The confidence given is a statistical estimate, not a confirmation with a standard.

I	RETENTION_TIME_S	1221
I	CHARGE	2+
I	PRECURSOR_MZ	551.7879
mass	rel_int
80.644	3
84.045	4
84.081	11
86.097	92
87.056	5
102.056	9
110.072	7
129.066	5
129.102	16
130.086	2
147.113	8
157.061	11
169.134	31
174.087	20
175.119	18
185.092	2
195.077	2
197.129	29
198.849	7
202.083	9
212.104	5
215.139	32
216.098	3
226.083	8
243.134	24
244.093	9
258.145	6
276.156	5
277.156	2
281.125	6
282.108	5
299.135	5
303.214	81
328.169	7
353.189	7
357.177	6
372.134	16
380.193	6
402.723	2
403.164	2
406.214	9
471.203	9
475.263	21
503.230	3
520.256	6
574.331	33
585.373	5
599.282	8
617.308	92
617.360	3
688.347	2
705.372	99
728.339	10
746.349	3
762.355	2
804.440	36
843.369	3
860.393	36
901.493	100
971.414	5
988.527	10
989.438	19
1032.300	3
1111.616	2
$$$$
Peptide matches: {"NSPVMVGDKR": "firm"}
Calculated monoisotopic mass: 1101.5601 Da; Precursor mass error: +1.1 ppm; Cleavages seen: 8 of 9; From protein: Flagellar hook-associated protein 1 (flgK, A0A0B7GSY7); Measured neutral mass: 1101.561 Da
Ions assigned: 84.081 = imm K-NH3, 87.056 = a1+, 169.134 = internal PV-CO, 174.087 = a2+, 175.119 = y1+, 185.092 = internal SP, 197.129 = internal PV, 202.083 = b2+, 281.125 = b3-H2O+, 282.108 = b3-NH3+, 299.135 = b3+, 303.214 = y2+, 328.169 = internal PVM, 353.189 = y6++, 380.193 = b4-H2O+, 402.723 = y7++, 403.164 = internal MVGD, 475.263 = y4+, 574.331 = y5+, 599.282 = internal PVMVGD, 688.347 = y6-NH3+, 705.372 = y6+, 804.440 = y7+, 901.493 = y8+, 988.527 = y9+
Likely co-fragmented peptide: IENEPNC(+57.02)VK, charge 2, m/z 551.76; its peaks: 147.113 = y1+, 243.134 = b2+, 357.177 = b3+, 406.214 = y3+, 520.256 = y4+, 617.308 = y5+, 746.349 = y6+, 860.393 = y7+, 989.438 = y8+

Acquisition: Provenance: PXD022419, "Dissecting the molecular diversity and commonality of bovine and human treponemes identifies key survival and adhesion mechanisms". The sample: organism: Treponema phagedenis; material: cell pellet. Protease for the digest: trypsin. The instrument in this experiment was Q Exactive.